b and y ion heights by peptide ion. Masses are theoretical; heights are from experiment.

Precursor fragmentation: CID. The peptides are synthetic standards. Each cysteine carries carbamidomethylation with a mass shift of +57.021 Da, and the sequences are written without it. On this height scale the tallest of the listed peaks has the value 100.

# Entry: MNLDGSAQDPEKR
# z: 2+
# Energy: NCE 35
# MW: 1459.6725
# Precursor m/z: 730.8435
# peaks
529.3093; 100 y4
987.4854; 52 y9
932.3778; 34 b9
303.2139; 27 y2
608.3018; 23 y11++
494.2463; 19 y9++
843.4319; 18 y7
1102.5123; 18 y10
644.3362; 14 y5
772.3948; 14 y6
474.2017; 13 b4
665.3233; 12 y12++
1158.4731; 11 b11
246.0907; 9 b2
930.4639; 8 y8
531.2231; 6 b5
551.7598; 6 y10++
1215.5964; 5 y11
359.1747; 4 b3
689.2923; 4 b7
817.3509; 4 b8
618.2552; 3 b6
1286.5681; 2 b12
422.2196; 1 y7++
END

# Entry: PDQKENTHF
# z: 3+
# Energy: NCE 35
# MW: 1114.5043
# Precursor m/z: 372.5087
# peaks
475.7200; 100 b8++
509.7331; 84 y8++
452.2196; 30 y7++
166.0863; 28 y1
213.0870; 26 b2
518.2358; 9 y4
299.6452; 7 b5++
341.1456; 7 b3
356.6667; 7 b6++
647.2784; 7 y5
303.1452; 5 y2
388.1903; 5 y6++
404.1928; 5 y3
324.1428; 2 y5++
469.2405; 2 b4
END

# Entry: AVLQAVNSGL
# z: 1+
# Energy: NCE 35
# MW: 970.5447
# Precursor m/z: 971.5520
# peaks
783.4359; 100 b8
582.3610; 95 b6
483.2926; 40 b5
696.4039; 36 b7
801.4465; 33 y8
840.4574; 31 b9
688.3624; 18 y7
560.3038; 17 y6
412.2554; 9 b4
489.2667; 5 y5
390.1983; 3 y4
284.1969; 2 b3
900.5149; 1 y9
END

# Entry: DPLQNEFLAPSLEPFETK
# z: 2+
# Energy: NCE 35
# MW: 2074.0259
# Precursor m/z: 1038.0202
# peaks
1047.5356; 100 y9
1118.5729; 70 y10
621.3243; 41 y5
957.4677; 38 b8
1028.5048; 24 b9
1231.6569; 23 y11
1378.7253; 16 y12
844.3835; 15 b7
1454.7162; 13 b13
697.3151; 9 b6
750.3668; 9 y6
1621.8108; 8 y14
1325.6736; 5 b12
454.2296; 4 b4
863.4509; 4 y7
950.4829; 4 y8
1507.7679; 4 y13
568.2725; 3 b5
980.5068; 3 y17++
875.4384; 2 y15++
326.1711; 1 b3
524.2715; 1 y4
1749.8694; 1 y15
1827.8800; 1 b16
END

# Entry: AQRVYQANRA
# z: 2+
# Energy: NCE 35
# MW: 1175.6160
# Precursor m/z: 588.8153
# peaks
553.2967; 100 y9++
544.2914; 26 b9++
559.2947; 17 y5
821.4265; 14 y7
722.3580; 13 y6
618.3358; 11 b5
746.3944; 8 b6
466.2408; 7 b8++
356.2041; 6 b3
489.2674; 5 y8++
817.4315; 5 b7
931.4744; 5 b8
431.2361; 4 y4
455.2725; 4 b4
373.7008; 3 b6++
360.1990; 2 y3
200.1030; 1 b2
END